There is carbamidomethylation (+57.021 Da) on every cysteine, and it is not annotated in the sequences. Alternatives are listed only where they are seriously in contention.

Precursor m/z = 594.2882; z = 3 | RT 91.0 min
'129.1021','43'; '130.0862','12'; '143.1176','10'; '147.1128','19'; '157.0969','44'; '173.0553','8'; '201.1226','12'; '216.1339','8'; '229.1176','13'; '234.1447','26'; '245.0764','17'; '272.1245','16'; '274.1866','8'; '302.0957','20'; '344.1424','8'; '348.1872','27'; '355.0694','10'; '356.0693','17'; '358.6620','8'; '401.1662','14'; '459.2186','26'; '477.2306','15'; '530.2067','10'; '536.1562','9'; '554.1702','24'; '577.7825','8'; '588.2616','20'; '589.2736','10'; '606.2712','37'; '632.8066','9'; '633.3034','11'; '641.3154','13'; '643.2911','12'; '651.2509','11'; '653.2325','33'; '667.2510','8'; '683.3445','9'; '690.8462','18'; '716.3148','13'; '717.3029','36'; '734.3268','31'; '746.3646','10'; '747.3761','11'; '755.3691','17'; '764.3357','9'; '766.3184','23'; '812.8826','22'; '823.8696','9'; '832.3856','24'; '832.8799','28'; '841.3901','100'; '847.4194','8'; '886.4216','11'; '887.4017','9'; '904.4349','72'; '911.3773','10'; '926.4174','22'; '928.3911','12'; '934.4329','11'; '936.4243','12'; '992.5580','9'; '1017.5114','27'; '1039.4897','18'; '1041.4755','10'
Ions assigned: a2 = 129.10, y1-NH3 = 130.09, y1 = 147.11, b2 = 157.10, internal-GD = 173.06, internal-EV-CO = 201.12, y2-H2O = 216.13, internal-EV = 229.12, y2 = 234.14, internal-DE = 245.08, b3 = 272.12, internal-GDE = 302.10, internal-DEV = 344.14, y3 = 348.19, y6-H2O^2 = 358.66, b4 = 401.17, y4-H2O = 459.22, y4 = 477.23, y5-H2O = 588.26, y5 = 606.27, y11-NH3^2 = 632.81, y11-NH3^2+i = 633.30, y11^2 = 641.32, b6 = 651.25, y12^2 = 690.85, y6-H2O = 716.31, y6-NH3 = 717.30, y6 = 734.33, y13-H2O^2 = 746.36, y13^2 = 755.37, b7 = 764.34, y14^2 = 812.88, y15-H2O^2 = 832.39, y15-NH3^2 = 832.88, y15^2 = 841.39, y7 = 847.42, y8-H2O = 886.42, y8-NH3 = 887.40, y8 = 904.43, b9 = 934.43, y9 = 1017.51
Proposed sequence: VGDEVEIIGLQEENSK with a sodium ion in place of a proton (+21.982 Da) (unlocalised) (90%)
Organism: Bacillus atrophaeus; Observed mass: 1779.843 Da

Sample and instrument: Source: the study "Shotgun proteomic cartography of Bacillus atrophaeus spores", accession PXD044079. The sample derives from Bacillus atrophaeus ATCC 9372. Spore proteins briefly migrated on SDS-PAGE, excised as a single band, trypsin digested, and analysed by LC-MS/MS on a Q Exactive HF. Digestion: trypsin. Instrument = Q Exactive HF.